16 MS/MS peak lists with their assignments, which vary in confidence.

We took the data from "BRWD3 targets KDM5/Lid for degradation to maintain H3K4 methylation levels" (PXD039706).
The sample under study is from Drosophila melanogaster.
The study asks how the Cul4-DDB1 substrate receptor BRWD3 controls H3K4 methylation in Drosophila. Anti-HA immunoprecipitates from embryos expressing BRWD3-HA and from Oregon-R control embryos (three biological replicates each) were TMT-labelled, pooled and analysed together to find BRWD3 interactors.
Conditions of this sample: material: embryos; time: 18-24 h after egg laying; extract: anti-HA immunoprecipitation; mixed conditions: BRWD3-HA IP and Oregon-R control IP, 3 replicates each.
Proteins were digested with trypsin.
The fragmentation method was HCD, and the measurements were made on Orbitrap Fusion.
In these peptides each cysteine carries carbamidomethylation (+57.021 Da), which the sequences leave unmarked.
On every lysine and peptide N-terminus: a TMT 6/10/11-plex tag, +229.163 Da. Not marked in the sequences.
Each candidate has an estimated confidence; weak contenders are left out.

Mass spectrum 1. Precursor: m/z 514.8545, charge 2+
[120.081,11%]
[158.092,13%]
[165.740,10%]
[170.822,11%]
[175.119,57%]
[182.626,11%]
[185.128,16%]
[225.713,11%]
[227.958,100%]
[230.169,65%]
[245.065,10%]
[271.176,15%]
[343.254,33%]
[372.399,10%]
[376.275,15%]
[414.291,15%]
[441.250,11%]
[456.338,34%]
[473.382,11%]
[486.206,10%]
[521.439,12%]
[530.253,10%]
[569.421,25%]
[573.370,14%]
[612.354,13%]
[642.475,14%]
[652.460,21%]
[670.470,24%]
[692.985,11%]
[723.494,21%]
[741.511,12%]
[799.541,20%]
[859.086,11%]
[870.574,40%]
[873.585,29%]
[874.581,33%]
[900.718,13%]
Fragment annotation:
158.092: y1-NH3
175.119: y1
230.169: tag ion
271.176: y2-NH3
343.254: b1
456.338: b2
569.421: b3
573.370: y5
642.475: a4
652.460: b4-H2O
670.470: b4
723.494: b5-H2O
741.511: b5
Shortlist: {"LLITAIR": 0.90}
Calculated monoisotopic mass: 1027.6957 Da
Precursor error: -1.2 ppm
Order not shown by the fragments: none

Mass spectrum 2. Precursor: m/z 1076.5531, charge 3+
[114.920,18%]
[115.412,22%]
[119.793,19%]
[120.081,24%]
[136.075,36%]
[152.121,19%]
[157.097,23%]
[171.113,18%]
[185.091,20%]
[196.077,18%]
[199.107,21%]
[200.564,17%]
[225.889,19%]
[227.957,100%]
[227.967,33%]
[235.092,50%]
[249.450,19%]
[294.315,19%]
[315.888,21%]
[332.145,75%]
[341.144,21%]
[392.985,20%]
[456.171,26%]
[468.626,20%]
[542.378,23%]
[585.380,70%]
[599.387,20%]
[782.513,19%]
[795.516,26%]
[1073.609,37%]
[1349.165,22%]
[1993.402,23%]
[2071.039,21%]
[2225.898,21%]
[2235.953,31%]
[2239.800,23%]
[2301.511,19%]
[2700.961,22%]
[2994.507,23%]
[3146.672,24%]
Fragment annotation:
136.075: imm Y
235.092: y2
332.145: y3
341.144: int. NEP
456.171: int. PEND
585.380: b3
795.516: b5
1073.609: b7
Shortlist: {"ILEPLYDLLSQILNENEPENDLTPSE": 0.60}

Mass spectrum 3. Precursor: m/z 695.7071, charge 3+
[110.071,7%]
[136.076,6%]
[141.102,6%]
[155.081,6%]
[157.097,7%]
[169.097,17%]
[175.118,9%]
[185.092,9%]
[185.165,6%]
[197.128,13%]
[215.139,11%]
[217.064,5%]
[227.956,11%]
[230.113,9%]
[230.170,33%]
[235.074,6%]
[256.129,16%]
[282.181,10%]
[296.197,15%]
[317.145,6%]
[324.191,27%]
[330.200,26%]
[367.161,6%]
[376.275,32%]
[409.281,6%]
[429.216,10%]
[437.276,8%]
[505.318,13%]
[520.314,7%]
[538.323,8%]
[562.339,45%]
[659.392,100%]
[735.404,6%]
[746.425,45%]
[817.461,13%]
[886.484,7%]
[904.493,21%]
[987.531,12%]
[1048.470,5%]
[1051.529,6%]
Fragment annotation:
230.113: int. ASA
230.170: tag ion
317.145: int. SASA
376.275: y1
659.392: b4
746.425: b5
817.461: b6
886.484: b7-H2O
904.493: b7
Shortlist: {"QTLSSASAFETLEDK": 0.65}

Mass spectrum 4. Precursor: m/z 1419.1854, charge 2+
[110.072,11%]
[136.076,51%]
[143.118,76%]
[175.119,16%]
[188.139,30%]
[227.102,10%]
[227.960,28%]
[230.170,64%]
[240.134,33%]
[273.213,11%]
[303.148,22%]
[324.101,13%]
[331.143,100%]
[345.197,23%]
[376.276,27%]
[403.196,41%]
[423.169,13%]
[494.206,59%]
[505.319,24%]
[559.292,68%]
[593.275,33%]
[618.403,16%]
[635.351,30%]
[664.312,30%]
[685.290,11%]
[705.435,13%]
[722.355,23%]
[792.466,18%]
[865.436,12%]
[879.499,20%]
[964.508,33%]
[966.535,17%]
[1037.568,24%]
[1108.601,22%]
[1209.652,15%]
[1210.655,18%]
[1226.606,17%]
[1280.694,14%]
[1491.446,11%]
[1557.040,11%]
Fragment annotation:
136.076: imm Y
175.119: y1
230.170: tag ion
345.197: b1
559.292: b3
635.351: y5
722.355: b4
865.436: y7
964.508: y8
1226.606: y10
Shortlist: {"DVDYPGYSAWLDFDVTEPSYLR": 0.90}
Calculated monoisotopic mass: 2836.3435 Da
Precursor error: +4.5 ppm
Order not shown by the fragments: V2-D3, P5-D12, F13-D14, T16-E17, P18-L21

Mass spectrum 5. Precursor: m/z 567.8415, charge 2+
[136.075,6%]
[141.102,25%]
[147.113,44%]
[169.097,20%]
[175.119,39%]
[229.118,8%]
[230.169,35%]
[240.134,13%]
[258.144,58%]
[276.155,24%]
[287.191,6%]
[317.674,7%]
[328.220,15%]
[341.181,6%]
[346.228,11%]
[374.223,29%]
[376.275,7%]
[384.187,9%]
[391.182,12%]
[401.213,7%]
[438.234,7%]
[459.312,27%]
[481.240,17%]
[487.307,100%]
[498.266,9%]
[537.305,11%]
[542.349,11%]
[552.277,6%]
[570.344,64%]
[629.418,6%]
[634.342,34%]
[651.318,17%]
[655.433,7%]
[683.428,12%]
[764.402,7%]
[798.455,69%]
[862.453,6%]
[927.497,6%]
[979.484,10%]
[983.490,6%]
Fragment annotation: no ion series assigned
Shortlist: unidentified

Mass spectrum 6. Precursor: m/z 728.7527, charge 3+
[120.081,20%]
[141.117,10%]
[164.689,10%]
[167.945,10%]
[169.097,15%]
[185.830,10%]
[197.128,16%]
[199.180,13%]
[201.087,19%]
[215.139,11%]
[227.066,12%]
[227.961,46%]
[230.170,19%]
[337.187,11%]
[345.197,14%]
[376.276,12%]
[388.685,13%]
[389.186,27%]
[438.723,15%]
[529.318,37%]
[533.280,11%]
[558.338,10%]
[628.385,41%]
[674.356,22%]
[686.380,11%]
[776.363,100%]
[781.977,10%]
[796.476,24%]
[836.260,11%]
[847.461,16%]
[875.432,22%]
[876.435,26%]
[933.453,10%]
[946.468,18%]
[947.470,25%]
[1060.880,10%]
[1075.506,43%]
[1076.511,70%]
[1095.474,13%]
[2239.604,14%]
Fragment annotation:
230.170: tag ion
529.318: b3
558.338: y5
628.385: b4
686.380: y13-NH3^2
796.476: b6
847.461: y8
Shortlist: {"ALDVPAVSEIISTTIGVNR": 0.85}
Calculated monoisotopic mass: 2183.2364 Da
Precursor error: -0.1 ppm
Order not shown by the fragments: A1-D3, P5-A6, V7-I11, S12-T14, I15-R19

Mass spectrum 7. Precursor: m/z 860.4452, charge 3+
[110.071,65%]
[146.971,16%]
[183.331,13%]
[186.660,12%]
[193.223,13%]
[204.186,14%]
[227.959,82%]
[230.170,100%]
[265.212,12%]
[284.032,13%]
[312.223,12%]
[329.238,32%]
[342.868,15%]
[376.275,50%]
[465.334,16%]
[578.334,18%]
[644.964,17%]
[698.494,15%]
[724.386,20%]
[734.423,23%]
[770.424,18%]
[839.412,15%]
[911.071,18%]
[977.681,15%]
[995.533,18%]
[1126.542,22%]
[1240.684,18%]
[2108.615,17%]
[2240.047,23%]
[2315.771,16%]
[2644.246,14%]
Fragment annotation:
110.071: imm H
230.170: tag ion
329.238: b1
376.275: y1
578.334: y3
734.423: y5
770.424: b5
995.533: y7
Shortlist: {"VPTENESLNFSHNFGVSDK": 0.90}
Calculated monoisotopic mass: 2578.3069 Da
Precursor error: +2.7 ppm
Organism: Drosophila melanogaster
Order not shown by the fragments: P2-N5, E6-H12, N13-F14, G15-V16, S17-D18

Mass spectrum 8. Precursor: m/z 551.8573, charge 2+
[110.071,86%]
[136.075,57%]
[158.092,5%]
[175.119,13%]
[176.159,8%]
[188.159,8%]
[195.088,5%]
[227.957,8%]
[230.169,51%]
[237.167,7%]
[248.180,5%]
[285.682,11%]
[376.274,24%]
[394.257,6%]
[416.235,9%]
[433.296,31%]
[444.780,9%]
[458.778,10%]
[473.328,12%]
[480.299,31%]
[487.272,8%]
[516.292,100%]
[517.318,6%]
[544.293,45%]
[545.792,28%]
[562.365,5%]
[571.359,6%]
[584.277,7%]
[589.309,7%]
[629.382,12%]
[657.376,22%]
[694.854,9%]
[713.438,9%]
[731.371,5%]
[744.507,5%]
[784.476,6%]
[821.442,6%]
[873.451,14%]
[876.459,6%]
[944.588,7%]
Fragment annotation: no ion series assigned
Shortlist: no reliable match

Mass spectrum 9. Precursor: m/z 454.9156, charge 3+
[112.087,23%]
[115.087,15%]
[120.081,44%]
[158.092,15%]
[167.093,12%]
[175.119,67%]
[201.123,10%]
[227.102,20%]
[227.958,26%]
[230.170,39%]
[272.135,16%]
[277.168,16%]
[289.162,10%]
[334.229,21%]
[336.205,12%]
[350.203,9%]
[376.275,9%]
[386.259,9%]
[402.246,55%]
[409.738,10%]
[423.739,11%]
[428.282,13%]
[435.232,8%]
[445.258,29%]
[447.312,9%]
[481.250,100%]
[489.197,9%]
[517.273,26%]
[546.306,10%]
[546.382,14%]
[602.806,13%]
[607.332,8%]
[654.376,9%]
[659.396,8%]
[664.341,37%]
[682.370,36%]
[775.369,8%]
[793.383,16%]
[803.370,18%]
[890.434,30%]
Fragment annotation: no ion series assigned
Shortlist: not identified

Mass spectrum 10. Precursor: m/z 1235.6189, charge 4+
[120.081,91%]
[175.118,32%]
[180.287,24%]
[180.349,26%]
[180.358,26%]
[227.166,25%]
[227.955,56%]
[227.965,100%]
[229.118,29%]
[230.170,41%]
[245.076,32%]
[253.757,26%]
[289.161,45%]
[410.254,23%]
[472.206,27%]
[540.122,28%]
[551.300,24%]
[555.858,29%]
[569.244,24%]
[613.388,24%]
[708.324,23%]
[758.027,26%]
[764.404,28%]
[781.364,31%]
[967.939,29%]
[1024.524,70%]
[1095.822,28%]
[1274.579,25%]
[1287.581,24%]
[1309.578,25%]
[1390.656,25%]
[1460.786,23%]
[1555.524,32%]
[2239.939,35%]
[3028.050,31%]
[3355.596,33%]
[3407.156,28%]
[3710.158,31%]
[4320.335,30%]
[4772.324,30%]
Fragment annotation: no ion series assigned
Shortlist: no reliable match

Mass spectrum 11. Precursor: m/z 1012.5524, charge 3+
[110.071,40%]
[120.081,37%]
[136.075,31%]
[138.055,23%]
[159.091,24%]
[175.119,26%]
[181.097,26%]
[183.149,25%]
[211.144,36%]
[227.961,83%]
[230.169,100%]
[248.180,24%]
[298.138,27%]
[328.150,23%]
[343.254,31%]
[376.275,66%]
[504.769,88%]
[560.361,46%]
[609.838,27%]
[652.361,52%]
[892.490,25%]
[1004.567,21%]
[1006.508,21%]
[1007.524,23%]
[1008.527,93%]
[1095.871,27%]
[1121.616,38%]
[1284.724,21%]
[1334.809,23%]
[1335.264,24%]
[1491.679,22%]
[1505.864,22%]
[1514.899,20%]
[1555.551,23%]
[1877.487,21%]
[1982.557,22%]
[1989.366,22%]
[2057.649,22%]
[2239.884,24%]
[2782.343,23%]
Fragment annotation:
110.071: imm H
230.169: tag ion
328.150: int. PTE
376.275: y1
504.769: b7^2
560.361: y3
609.838: b9^2
652.361: b4
892.490: y7
1007.524: y8
1008.527: b7
1121.616: b8
Shortlist: {"GHIDLQDLPTEIASPLVDTSGSPSK": 0.90}
Calculated monoisotopic mass: 3034.6228 Da
Precursor error: +4.1 ppm
Order not shown by the fragments: G1-D4, L5-D7, T10-V17, T19-S22, P23-S24

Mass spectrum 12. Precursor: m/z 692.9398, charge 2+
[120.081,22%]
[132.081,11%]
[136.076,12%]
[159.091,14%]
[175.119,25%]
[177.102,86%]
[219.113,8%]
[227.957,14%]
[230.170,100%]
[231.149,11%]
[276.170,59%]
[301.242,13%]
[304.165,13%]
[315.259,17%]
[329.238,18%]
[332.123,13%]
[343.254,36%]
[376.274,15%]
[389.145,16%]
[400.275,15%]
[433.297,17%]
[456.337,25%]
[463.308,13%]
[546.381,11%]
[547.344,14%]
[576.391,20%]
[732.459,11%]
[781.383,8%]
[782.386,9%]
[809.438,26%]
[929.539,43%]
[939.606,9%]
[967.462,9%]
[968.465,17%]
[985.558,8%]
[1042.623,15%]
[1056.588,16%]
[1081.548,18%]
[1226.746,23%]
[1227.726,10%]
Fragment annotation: no ion series assigned
Shortlist: unknown

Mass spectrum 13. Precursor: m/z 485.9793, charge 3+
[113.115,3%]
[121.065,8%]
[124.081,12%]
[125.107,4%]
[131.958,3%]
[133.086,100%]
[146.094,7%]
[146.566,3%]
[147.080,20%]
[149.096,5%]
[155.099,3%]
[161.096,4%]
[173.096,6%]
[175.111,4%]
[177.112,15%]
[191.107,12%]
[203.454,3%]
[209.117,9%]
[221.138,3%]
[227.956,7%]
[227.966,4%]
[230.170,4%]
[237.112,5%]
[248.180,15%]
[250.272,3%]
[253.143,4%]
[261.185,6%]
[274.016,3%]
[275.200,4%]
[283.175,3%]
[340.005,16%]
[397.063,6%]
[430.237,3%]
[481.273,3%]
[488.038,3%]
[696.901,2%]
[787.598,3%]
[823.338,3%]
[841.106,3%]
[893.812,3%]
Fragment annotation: no ion series assigned
Shortlist: unassigned

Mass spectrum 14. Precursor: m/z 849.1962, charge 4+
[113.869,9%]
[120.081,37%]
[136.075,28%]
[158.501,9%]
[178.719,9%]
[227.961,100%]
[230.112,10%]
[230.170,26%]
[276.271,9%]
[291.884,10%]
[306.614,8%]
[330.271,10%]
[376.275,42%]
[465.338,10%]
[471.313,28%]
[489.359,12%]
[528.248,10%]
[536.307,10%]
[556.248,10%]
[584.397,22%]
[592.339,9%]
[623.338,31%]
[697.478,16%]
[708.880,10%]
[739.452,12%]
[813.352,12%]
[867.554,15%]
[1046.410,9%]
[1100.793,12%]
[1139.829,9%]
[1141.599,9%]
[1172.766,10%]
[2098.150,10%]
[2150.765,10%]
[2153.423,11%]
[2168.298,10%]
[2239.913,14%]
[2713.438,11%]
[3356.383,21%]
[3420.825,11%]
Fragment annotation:
120.081: imm F
136.075: imm Y
230.170: tag ion
376.275: y1
471.313: b2
489.359: y2
584.397: b3
697.478: b4
739.452: y4
867.554: b6-H2O
1141.599: y8
Shortlist: {"QLLISTFNETFCTQLINASEDYSIK": 0.90}
Calculated monoisotopic mass: 3392.7580 Da
Precursor error: -0.7 ppm
Organism: Drosophila melanogaster
Order not shown by the fragments: Q1-L2, S5-N17, A18-D21, Y22-S23

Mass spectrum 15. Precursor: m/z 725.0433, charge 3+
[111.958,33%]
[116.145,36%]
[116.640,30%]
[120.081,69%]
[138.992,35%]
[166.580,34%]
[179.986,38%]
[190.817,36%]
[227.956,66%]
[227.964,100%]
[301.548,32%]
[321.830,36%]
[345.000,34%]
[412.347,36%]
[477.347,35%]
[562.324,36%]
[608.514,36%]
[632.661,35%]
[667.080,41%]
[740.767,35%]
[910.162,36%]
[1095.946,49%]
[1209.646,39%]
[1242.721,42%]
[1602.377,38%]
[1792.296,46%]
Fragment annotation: no ion series assigned
Shortlist: unassigned

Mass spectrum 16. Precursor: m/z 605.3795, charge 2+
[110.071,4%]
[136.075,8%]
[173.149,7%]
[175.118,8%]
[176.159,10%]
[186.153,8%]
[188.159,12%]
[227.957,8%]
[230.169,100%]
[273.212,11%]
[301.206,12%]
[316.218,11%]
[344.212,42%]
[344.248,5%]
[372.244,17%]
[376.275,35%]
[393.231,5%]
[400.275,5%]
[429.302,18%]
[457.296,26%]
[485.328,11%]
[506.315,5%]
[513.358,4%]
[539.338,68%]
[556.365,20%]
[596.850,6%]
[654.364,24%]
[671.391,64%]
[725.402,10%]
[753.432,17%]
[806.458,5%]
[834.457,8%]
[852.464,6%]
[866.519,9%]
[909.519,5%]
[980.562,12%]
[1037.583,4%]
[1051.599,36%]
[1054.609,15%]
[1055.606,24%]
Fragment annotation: no ion series assigned
Shortlist: no reliable match